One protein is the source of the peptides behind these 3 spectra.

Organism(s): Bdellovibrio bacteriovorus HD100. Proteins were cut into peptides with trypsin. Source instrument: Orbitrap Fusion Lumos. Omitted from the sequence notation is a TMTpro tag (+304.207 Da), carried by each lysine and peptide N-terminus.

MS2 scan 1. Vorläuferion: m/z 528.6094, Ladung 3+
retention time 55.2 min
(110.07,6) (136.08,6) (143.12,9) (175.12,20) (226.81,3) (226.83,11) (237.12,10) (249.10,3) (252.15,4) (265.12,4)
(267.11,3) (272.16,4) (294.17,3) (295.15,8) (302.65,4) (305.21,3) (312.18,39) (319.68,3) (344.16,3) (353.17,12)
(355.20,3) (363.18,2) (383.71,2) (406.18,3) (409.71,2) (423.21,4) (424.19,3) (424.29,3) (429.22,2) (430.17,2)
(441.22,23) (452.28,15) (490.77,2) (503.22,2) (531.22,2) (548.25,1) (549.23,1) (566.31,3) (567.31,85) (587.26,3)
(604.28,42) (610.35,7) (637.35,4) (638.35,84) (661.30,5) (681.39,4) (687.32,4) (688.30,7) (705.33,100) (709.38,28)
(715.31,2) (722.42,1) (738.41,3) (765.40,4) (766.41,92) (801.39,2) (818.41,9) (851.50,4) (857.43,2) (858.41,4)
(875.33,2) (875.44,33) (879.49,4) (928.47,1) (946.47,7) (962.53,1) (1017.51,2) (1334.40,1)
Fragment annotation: 705.33 y5+, 766.41 b5+, 567.31 b2+, 638.35 b3+, 604.28 y4+, 312.18 y2+, 875.44 y7+, 709.38 b4+, 441.22 y3+, 175.12 y1+, 452.28 b1+, 353.17 y5++, 237.12 internal-TY-CO, 818.41 y6+, 295.15 y2-NH3+, 610.35 a3+, 946.47 y8+, 688.30 y5-NH3+, 136.08 Y immonium, 110.07 H immonium, 681.39 a4+, 879.49 b6+, 265.12 internal-TY, 687.32 y5-H2O+, 858.41 y7-NH3+, 302.65 y4++, 423.21 y3-H2O+, 851.50 a6+, 272.16 internal-GIT, 424.19 y3-NH3+, 294.17 y2-H2O+, 267.11 internal-EH, 424.29 a1+, 738.41 a5+, 587.26 y4-NH3+, 305.21 whole tag, 249.10 internal-EH-H2O, 344.16 y5-H2O++, 857.43 y7-H2O+, 531.22 internal-TYEH, 430.17 internal-YEH, 429.22 y7-H2O++, 409.71 y6++, 801.39 y6-NH3+, 1017.51 y9+, 962.53 b7-H2O+, 928.47 y8-H2O+
Assignment: FDAAGITYEHR
Chance of being right: 0.99
Runners-up: none found

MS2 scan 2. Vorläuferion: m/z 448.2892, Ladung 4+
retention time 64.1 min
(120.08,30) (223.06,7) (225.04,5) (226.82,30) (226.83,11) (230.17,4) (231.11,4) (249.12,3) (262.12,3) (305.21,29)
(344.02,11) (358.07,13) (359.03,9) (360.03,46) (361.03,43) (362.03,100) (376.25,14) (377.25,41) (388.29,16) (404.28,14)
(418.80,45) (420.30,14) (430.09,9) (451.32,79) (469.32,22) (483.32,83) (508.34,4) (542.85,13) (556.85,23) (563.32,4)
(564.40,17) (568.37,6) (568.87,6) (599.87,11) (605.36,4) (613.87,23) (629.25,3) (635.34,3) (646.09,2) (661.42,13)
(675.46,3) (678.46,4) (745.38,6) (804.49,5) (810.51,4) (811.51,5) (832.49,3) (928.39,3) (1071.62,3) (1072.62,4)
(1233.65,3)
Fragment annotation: 483.32 b3++, 451.32 y1+, 418.80 b2++, 120.08 F immonium, 305.21 whole tag, 613.87 b5++, 556.85 b4++, 564.40 y2+, 404.28 b1+, 661.42 y3-NH3+, 605.36 b5-NH3++
Assignment: VKEFNLK
Chance of being right: 0.99
Runners-up: none found

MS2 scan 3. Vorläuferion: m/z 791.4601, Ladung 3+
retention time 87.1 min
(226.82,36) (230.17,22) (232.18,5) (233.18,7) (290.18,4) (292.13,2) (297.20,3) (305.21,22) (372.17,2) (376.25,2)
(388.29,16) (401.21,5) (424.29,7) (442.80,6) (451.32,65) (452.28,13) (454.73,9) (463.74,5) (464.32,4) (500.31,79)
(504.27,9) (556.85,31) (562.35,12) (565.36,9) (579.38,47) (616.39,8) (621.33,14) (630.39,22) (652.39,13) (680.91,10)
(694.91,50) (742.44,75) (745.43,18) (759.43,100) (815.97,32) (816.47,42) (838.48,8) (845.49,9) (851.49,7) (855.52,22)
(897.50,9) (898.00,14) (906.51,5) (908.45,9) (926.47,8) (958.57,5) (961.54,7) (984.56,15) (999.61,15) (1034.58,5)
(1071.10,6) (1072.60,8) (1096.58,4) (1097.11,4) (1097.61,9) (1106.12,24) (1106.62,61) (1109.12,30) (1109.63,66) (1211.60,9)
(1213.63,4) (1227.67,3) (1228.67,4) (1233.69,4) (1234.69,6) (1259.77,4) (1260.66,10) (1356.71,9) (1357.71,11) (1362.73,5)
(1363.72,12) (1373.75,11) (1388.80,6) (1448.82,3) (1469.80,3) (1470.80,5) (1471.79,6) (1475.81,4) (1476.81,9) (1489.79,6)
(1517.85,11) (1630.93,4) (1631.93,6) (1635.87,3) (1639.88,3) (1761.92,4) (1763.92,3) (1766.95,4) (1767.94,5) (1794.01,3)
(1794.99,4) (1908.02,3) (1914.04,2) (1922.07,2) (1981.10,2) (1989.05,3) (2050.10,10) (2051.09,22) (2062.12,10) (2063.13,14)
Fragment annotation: 759.43 b7++, 500.31 b3++, 742.44 y3+, 451.32 y1+, 694.91 b6++, 579.38 y2+, 816.47 b8++ M+1, 815.97 b8++, 556.85 b4++, 630.39 b5++, 855.52 y4+, 305.21 whole tag, 984.56 y5+, 999.61 b3+, 898.00 b9++ M+1, 452.28 b1+, 562.35 y2-NH3+, 1373.75 y8+, 1517.85 b7+, 897.50 b9++, 424.29 a1+, 1631.93 b8+ M+1, 442.80 b2++, 1388.80 b6+, 1096.58 y6-NH3+, 1259.77 b5+, 1630.93 b8+, 1794.01 b9+, 292.13 internal-YQ, 372.17 internal-EEI
Assignment: FKDIFEEIYQK
Chance of being right: 0.99
Runners-up: none found
Likely co-fragmented peptide: ANMFGTVADYFAQSNK, charge 3, m/z 791.41; its peaks: 565.36 y2+, 621.33 b3+, 652.39 y3+, 851.49 y5+, 926.47 b6+, 1211.60 b9+

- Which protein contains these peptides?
  Isocitrate dehydrogenase [NADP] (icdA, Q6MH39).

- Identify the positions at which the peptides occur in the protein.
  VKEFNLK (83-89), FKDIFEEIYQK (222-232), FDAAGITYEHR (238-248).

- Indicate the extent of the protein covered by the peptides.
  29/409 residues (7%).